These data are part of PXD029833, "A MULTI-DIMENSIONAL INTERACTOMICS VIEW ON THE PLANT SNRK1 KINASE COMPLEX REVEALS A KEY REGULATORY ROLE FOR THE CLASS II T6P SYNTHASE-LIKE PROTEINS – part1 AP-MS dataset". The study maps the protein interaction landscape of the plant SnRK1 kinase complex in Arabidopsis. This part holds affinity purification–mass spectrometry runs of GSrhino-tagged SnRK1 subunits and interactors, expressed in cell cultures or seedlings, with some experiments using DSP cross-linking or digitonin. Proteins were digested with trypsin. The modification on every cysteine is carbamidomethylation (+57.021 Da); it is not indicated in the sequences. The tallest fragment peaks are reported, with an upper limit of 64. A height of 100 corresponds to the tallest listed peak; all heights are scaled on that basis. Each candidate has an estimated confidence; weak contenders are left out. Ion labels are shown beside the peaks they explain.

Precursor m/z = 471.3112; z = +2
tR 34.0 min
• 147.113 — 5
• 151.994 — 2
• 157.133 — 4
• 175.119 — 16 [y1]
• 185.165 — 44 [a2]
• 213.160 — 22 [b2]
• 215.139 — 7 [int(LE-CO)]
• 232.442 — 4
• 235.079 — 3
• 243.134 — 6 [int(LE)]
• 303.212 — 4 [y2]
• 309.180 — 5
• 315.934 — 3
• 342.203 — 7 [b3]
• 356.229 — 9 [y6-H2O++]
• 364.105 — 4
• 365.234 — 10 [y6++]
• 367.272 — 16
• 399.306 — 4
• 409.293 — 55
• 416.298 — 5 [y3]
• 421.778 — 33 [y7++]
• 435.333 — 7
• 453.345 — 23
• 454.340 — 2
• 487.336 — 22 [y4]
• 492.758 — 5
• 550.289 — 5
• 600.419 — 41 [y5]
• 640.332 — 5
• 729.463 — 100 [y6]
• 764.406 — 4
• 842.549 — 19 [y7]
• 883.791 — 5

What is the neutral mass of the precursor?
Taking the proton mass 1.00728 off the m/z and then multiplying by 2 gives 940.608 Da.

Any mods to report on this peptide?
No modification to report.

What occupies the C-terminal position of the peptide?
Arginine, i.e. R.

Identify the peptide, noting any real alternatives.
VLELALKR 99%